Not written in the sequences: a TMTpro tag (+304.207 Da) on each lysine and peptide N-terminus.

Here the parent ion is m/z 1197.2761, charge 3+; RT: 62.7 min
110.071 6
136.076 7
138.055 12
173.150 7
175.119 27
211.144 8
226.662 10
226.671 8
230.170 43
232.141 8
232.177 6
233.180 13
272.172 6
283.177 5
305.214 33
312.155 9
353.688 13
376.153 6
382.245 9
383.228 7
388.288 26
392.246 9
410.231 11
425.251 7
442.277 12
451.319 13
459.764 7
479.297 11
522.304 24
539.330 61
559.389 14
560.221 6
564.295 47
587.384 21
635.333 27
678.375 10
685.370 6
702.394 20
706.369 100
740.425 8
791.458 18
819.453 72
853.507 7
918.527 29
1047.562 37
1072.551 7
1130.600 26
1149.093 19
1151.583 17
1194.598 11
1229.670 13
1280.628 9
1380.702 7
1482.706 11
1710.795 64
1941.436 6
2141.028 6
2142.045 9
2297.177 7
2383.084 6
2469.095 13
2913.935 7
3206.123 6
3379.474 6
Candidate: SGDAAIVEM[Oxidation]VPGKPMCVESFSQYPPLGR (0.99)
Formula: C146[13C]14H255N35[15N]4O47S3
Mass error: -5.9 ppm
Explained intensity: 71%
Backbone bonds with an ion: 19 of 27
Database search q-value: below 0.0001
From protein: Elongation factor 1-alpha 2 (EEF1A2, Q05639)
Neutral mass: 3588.806 Da
Annotation: 136.08 Imm-Y, 175.12 y1, 211.14 internal-PL, 232.14 y2, 305.21 tag ion, 376.15 internal-VEM[Oxidation], 392.25 b1, 425.25 y4-NH3, 442.28 y4, 522.30 y5-NH3, 539.33 y5, 560.22 internal-PMCVE, 564.30 b3, 587.38 internal-PGK, 635.33 b4, 678.38 a5, 685.37 y6-NH3, 702.39 y6, 706.37 b5, 791.46 a6, 819.45 b6, 918.53 b7, 1047.56 b8, 1130.60 b9-CH4SO, 1149.09 y18 2+, 1151.58 y10, 1194.60 b9, 1229.67 b10-CH4SO, 1280.63 y11, 1380.70 b21 2+, 1482.71 y13, 1710.80 y15, 2297.18 y18

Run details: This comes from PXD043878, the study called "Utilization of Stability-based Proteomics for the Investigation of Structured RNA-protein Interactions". The sample material stems from Homo sapiens. The sample: strain: LNCaP; material: nuclear lysate. Cleaved with trypsin. Instrument: Orbitrap Exploris 480, HCD.